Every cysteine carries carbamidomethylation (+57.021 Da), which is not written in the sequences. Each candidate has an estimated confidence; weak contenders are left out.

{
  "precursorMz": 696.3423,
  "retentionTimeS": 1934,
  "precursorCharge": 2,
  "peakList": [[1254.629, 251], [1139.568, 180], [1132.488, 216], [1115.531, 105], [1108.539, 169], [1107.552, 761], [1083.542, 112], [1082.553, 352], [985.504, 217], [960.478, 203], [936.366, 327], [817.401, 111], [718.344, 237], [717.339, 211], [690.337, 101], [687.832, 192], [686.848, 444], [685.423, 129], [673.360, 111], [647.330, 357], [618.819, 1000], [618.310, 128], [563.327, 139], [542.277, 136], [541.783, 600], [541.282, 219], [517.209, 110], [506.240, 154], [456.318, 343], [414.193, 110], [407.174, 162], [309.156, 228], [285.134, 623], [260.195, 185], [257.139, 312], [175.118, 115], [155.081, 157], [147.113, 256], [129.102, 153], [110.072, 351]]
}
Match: HFFCDTQPVLK [firm]
PTMs: only the fixed ones
Calculated monoisotopic mass: 1390.6704 Da
Precursor mass error: -0.2 ppm
Identified fragments:
110.07 → immonium H
129.10 → y1-H2O+
147.11 → y1+
257.14 → a2+
260.20 → y2+
285.13 → b2+
414.19 → b3-H2O+
456.32 → y4+
517.21 → b8++
685.42 → y6+
687.83 → p-NH3++
936.37 → b7+
960.48 → y8+
1107.55 → y9+
1132.49 → b9+
1254.63 → y10+

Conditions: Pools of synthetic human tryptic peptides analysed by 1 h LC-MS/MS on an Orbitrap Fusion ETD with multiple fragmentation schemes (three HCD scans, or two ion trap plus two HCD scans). Experimental condition: run type: standard. MS/MS fragmentation: HCD. The peptides are synthetic standards.